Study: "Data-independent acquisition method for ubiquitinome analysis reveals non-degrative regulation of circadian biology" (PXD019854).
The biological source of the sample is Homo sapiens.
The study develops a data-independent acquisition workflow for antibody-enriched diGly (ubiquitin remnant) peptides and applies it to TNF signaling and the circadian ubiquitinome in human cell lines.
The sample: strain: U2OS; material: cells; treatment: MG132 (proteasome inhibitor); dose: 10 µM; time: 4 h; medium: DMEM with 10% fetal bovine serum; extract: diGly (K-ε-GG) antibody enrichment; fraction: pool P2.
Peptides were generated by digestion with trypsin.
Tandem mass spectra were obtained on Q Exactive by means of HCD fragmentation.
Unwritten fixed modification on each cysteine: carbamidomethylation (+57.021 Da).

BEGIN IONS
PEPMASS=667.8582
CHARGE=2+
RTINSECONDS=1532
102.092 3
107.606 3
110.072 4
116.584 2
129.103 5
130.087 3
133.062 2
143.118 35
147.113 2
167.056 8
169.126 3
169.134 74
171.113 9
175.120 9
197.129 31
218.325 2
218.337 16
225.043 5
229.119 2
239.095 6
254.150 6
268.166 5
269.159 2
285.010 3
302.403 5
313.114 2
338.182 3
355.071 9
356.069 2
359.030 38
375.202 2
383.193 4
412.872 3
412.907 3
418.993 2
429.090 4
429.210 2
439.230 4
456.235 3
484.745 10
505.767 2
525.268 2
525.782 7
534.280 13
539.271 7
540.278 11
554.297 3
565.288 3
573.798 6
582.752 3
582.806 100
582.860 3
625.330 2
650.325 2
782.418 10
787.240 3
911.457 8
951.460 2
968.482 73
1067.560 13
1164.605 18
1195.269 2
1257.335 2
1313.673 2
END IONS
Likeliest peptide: AVPVGEK(gg)TTYR
Assignment confidence: very strong, 99%
Elemental formula: C58H95N17O19; Precursor error: +2.1 ppm; Matched intensity: 72%; Cleavages seen: 9 of 10; Source protein: Melanotransferrin (MELTF, P08582); Position in protein: 680-690; Species: Homo sapiens; Residues the ladder does not order: A1-V2
Annotation: 143.12 = a2 | 169.13 = int VP-CO | 171.11 = b2 | 175.12 = y1 | 197.13 = int VP | 254.15 = int PVG | 268.17 = b3 | 338.18 = y2 | 383.19 = int PVGE | 429.21 = int GEK(gg) | 439.23 = y3 | 456.24 = y6 2+ | 484.75 = y7 2+ | 525.27 = y8-H2O 2+ | 534.28 = y8 2+ | 540.28 = y4 | 573.80 = y9-H2O 2+ | 582.81 = y9 2+ | 625.33 = int PVGEK(gg) | 782.42 = y5 | 911.46 = y6 | 951.46 = y7-NH3 | 968.48 = y7 | 1067.56 = y8 | 1164.61 = y9